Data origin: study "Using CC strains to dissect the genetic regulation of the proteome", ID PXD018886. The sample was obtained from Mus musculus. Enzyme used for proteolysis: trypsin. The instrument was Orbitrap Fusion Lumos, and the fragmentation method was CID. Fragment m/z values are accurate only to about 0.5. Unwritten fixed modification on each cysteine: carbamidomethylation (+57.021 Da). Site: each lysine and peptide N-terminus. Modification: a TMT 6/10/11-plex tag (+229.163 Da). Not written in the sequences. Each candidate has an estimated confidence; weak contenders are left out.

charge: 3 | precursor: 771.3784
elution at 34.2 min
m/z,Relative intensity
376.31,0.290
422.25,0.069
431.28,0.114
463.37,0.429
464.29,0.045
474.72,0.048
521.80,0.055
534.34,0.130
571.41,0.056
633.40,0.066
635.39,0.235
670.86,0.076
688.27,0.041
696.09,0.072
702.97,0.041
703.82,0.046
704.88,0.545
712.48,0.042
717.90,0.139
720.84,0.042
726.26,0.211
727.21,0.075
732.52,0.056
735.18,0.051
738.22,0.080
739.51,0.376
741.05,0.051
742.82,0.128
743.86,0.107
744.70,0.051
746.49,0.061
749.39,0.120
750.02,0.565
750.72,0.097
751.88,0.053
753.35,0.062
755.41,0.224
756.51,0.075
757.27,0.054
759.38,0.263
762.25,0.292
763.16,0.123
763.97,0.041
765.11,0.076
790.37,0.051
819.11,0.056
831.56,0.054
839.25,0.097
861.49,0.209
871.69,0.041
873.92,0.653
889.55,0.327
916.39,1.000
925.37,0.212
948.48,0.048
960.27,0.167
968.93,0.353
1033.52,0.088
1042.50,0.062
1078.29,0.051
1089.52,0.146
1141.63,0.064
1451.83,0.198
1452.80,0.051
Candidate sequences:
- YYYAVAECDSPETASK (99%)
Modified residues: only the fixed ones
Calculated mass: 2311.1084 Da
Share of listed intensity explained: 44%
Bond coverage: 9 of 15
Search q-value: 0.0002
Protein: ESF1 homolog (Esf1, Q3V1V3)
Species: Mus musculus
Order not fixed by the main ion series: Y1-A4, A6-E7, C8-D9, P11-E12
Annotation: 376.31 y1, 463.37 y2, 534.34 y3, 635.39 y4, 861.49 y6, 431.28 y6^2+, 948.48 y7, 474.72 y7^2+, 712.48 y11^2+, 762.25 y12^2+, 790.37 b4, 889.55 b5, 1089.52 b7, 726.26 b10^2+, 839.25 b12^2+, 925.37 b14^2+, 968.93 b15^2+, 746.49 y5-H2O, 916.39 b14-H2O^2+, 464.29 y2 M+1